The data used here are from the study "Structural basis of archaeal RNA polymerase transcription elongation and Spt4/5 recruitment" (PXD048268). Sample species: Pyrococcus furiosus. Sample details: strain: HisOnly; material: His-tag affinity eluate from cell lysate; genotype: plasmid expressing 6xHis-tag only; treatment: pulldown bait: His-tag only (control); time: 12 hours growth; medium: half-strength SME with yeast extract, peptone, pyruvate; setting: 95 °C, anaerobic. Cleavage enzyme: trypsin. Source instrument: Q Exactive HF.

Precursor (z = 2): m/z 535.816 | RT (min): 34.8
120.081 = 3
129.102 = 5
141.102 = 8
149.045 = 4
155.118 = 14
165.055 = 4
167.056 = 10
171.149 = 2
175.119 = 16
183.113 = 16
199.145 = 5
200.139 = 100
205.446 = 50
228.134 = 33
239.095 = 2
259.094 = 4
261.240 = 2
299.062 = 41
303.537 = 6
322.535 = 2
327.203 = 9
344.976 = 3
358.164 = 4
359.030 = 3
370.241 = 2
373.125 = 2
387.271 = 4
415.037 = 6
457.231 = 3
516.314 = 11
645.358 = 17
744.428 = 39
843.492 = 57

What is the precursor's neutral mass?
1069.617 Da, from (m/z − 1.00728) × 2.

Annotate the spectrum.
y(1) +R at 175.12, y(3) +IV at 387.27, y(4) +E at 516.31, y(5) +E at 645.36, y(6) +V at 744.43, y(7) +V at 843.49, b(2) +NI at 228.13, b(3) +V at 327.20, y(3)-NH3 at 370.24, a(2) at 200.14, int. VV-CO at 171.15, int. VV at 199.15, int. EE at 259.09, int. VEE at 358.16, int. VVEE at 457.23

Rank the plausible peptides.
NIVVEEIVR, almost certain

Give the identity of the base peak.
It is a(2) at m/z 200.139: the first 2 residues (NI), charge 1+, minus CO.

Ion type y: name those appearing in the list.
y1, y3, y4, y5, y6 and y7.

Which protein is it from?
S-adenosylmethionine synthase (mat, Q8TZW1), residues 4 to 12.